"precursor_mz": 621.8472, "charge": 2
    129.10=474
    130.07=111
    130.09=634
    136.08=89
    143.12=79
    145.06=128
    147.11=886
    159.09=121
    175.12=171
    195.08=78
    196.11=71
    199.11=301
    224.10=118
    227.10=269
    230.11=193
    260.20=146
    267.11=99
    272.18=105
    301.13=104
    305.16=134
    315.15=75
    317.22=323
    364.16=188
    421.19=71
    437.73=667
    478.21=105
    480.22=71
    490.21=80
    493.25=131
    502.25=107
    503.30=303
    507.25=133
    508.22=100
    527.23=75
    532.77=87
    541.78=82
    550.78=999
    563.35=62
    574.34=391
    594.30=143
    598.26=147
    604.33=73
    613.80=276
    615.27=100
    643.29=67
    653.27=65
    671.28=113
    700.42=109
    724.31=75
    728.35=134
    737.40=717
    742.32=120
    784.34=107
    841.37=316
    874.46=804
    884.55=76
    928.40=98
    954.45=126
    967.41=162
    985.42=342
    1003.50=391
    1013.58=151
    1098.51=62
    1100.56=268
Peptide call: TQEALHFVGLK
Estimated confidence: 99%
Molecular formula: C57H91N15O16
Monoisotopic mass: 1241.6768 Da
Mass error: +2.4 ppm
Explained intensity: 22%
Observed mass: 1241.680 Da
Specificity: one end was not made by the enzyme
Labelled peaks:
    129.10=474 "y1-18"
    130.07=111 "?"
    130.09=634 "y1-17"
    136.08=89 "?"
    143.12=79 "?"
    145.06=128 "?"
    147.11=886 "y1"
    159.09=121 "?"
    175.12=171 "?"
    195.08=78 "?"
    196.11=71 "?"
    199.11=301 "?"
    224.10=118 "?"
    227.10=269 "?"
    230.11=193 "b2"
    260.20=146 "y2"
    267.11=99 "?"
    272.18=105 "?"
    301.13=104 "?"
    305.16=134 "?"
    315.15=75 "?"
    317.22=323 "y3"
    364.16=188 "?"
    421.19=71 "?"
    437.73=667 "?"
    478.21=105 "?"
    480.22=71 "?"
    490.21=80 "?"
    493.25=131 "?"
    502.25=107 "?"
    503.30=303 "?"
    507.25=133 "?"
    508.22=100 "?"
    527.23=75 "?"
    532.77=87 "?"
    541.78=82 "?"
    550.78=999 "?"
    563.35=62 "y5"
    574.34=391 "?"
    594.30=143 "?"
    598.26=147 "?"
    604.33=73 "?"
    613.80=276 "?"
    615.27=100 "?"
    643.29=67 "?"
    653.27=65 "?"
    671.28=113 "?"
    700.42=109 "y6"
    724.31=75 "?"
    728.35=134 "?"
    737.40=717 "?"
    742.32=120 "?"
    784.34=107 "?"
    841.37=316 "?"
    874.46=804 "?"
    884.55=76 "?"
    928.40=98 "?"
    954.45=126 "?"
    967.41=162 "?"
    985.42=342 "?"
    1003.50=391 "?"
    1013.58=151 "y9"
    1098.51=62 "?"
    1100.56=268 "?"

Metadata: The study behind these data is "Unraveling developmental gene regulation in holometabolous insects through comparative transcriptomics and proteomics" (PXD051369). Taxonomy: Bombyx mori. Sample details: material: whole animal; time: pupa, day 3 post-pupation; stage: pupa. Peptides were produced with trypsin as the protease. Tandem mass spectra were obtained on Orbitrap Exploris 480 by means of HCD fragmentation.